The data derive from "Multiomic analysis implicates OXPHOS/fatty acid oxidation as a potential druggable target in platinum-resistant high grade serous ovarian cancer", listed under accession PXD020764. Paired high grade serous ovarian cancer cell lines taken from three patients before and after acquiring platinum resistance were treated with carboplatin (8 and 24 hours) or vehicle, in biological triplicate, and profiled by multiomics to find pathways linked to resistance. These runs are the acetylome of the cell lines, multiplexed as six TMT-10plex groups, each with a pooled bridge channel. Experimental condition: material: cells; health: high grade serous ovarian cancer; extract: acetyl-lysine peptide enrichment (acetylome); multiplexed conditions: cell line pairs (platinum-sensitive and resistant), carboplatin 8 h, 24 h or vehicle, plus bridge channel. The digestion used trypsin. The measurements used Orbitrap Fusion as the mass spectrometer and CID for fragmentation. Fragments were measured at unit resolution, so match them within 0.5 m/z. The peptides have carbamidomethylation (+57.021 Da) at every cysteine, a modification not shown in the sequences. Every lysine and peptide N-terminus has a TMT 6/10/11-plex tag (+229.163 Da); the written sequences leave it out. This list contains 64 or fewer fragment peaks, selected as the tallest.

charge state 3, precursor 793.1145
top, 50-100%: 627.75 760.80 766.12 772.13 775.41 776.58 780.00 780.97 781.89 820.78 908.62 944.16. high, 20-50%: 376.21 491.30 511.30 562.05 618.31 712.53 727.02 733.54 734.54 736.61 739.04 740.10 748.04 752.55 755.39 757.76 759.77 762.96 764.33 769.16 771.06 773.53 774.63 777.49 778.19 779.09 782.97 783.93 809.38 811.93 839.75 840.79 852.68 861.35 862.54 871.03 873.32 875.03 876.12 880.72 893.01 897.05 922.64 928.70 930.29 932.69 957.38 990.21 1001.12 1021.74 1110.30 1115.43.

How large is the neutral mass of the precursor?
The neutral mass is 2376.322 Da, from (m/z − 1.00728) × 3.

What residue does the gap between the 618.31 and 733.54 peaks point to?
Observed difference: 115.23. Matching residue: aspartate (D). Residue mass: 115.03.

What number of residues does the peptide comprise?
Length: 17 residues.

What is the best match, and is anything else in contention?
{"FLTAFLVQISAHSDQNK": "very high, 99%"}

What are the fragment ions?
376.21 y(1) | 618.31 y(3) | 733.54 y(4) | 809.38 b(5) | 880.72 b(14)^2 | 922.64 b(6) | 957.38 y(6) | 1001.12 y(16)^2 | 1021.74 b(7) | 1115.43 y(8)

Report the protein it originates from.
Rho GTPase-activating protein 1 (ARHGAP1, Q07960), residues 370 to 386.

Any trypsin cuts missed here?
Zero missed sites.

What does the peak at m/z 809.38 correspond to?
The peak at m/z 809.38 is assigned to b(5), which represents the first 5 residues (FLTAF), charge 1+.

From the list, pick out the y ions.
y1, y3, y4, y6, y8 and y16.